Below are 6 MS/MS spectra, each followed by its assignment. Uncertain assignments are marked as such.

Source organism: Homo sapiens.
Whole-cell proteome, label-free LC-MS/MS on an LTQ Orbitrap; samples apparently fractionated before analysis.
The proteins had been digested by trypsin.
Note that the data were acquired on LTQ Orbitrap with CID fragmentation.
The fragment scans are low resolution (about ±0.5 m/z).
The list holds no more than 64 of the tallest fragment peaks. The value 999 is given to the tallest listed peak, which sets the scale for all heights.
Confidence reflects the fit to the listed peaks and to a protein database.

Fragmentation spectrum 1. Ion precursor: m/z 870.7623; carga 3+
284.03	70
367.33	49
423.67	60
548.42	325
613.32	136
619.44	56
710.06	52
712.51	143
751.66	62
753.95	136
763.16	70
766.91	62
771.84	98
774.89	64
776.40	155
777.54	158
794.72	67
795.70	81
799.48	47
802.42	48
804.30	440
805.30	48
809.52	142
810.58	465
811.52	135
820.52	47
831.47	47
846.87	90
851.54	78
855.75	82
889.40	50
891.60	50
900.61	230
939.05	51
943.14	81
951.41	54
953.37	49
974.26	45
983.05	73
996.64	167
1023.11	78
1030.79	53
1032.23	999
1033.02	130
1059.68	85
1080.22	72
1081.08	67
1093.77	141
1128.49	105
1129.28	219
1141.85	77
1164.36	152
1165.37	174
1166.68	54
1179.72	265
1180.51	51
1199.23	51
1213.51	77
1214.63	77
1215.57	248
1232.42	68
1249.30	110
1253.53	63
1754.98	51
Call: unknown

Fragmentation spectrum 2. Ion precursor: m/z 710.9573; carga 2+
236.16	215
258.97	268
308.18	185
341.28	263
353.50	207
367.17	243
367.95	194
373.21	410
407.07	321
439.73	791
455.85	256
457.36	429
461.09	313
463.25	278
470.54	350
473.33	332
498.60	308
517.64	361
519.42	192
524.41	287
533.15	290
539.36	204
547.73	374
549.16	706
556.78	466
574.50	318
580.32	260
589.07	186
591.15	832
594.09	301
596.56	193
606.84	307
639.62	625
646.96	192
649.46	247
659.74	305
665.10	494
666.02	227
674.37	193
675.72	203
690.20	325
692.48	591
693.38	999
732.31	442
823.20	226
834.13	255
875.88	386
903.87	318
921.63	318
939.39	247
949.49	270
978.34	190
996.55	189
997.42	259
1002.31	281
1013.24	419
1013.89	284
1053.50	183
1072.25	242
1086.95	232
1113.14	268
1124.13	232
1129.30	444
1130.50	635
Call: no reliable match

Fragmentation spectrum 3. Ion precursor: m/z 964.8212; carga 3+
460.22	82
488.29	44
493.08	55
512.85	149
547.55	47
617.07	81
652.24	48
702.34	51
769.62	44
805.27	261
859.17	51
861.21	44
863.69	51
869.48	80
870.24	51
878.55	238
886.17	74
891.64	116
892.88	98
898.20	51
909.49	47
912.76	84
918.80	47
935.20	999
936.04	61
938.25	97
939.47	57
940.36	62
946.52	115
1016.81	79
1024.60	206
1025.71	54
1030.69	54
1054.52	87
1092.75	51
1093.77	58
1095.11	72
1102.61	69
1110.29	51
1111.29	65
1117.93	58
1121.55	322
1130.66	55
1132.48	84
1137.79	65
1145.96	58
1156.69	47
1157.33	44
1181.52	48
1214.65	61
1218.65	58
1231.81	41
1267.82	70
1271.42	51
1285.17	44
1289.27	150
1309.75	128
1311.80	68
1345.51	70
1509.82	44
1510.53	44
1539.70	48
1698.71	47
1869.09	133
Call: RVEPPELPADLQHWISYNEASSQLL 85%
Chemical formula: C130H198N34O41
Bonds covered: 4 of 24
Order not fixed by the main ion series: R1-I15, N18-S21, S22-L25
Explained peaks: 460.22 is y4, 891.64 is b15²⁺, 935.20 is b16²⁺, 1016.81 is b17²⁺, 1024.60 is y9, 1025.71 is y9 13C, 1869.09 is b16

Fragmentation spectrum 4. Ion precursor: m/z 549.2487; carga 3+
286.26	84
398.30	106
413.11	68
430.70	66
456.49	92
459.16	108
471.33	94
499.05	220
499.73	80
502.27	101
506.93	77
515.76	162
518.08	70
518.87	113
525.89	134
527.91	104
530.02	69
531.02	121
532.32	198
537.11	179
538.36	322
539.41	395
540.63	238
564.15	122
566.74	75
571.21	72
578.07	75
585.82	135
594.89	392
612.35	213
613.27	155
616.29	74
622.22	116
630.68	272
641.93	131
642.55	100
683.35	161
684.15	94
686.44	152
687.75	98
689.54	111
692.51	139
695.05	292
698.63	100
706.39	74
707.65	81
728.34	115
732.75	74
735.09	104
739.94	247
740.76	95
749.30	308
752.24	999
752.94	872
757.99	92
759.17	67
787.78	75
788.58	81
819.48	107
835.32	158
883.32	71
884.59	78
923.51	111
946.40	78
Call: AADEALNAMTSN(+0.98)GSHR 75%; AADEALN(+0.98)AMTSNGSHR 20%
The fragments leave the site open.
Explained peaks for the first candidate: 286.26 is y5²⁺ or b6²⁺, 538.36 is y10²⁺ or b11²⁺, 594.89 is y11²⁺, 630.68 is y12²⁺, 695.05 is y13²⁺, 752.24 is y14²⁺, 787.78 is y15²⁺

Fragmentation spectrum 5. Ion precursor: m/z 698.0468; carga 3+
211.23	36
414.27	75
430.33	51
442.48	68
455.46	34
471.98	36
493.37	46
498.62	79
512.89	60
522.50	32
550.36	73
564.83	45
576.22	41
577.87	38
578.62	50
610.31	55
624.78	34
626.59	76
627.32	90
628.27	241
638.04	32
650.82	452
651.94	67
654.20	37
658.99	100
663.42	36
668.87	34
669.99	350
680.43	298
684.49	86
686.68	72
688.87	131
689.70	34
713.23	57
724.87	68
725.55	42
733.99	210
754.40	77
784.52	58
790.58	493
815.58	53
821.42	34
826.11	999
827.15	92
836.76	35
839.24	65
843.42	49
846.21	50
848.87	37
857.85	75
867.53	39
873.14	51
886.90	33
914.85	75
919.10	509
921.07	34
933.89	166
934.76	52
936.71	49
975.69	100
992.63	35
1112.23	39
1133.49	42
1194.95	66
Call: AALWALQGGTSVVIAN(+0.98)GTHPK 90%
Chemical formula: C94H150N26O28
Bonds covered: 8 of 20
Order not fixed by the main ion series: G8-V13, A15-K21
Explained peaks: 442.48 is b4, 626.59 is b6, 628.27 is b13²⁺, 650.82 is y19³⁺, 669.99 is y14²⁺, 684.49 is b14²⁺, 733.99 is y15²⁺, 754.40 is b7, 790.58 is y16²⁺, 826.11 is y17²⁺, 919.10 is y18²⁺, 975.69 is y19²⁺

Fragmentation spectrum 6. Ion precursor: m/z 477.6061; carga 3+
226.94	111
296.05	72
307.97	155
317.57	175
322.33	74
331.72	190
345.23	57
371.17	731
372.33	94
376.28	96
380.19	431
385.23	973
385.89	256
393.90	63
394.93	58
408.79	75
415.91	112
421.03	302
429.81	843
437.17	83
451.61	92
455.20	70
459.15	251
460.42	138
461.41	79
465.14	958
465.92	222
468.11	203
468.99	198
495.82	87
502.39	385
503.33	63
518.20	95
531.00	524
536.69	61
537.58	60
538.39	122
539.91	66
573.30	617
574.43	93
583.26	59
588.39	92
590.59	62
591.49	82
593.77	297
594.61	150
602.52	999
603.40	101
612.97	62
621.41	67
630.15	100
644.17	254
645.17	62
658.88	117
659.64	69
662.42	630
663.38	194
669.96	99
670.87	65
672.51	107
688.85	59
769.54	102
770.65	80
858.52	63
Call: PAHTALAPVAMPVR 90%
Chemical formula: C64H107N19O16S
Bonds covered: 6 of 13
Order not fixed by the main ion series: P1-L6, P12-R14
Explained peaks: 331.72 is b7²⁺, 371.17 is y3, 372.33 is y3 13C, 380.19 is b8²⁺, 385.23 is y7²⁺, 421.03 is y8²⁺, 429.81 is b9²⁺, 465.14 is b10²⁺, 502.39 is y4, 503.33 is y4 13C, 531.00 is b11²⁺, 573.30 is y5, 574.43 is y5 13C, 591.49 is b6, 662.42 is b7, 663.38 is b7 13C, 672.51 is y6, 769.54 is y7, 858.52 is b9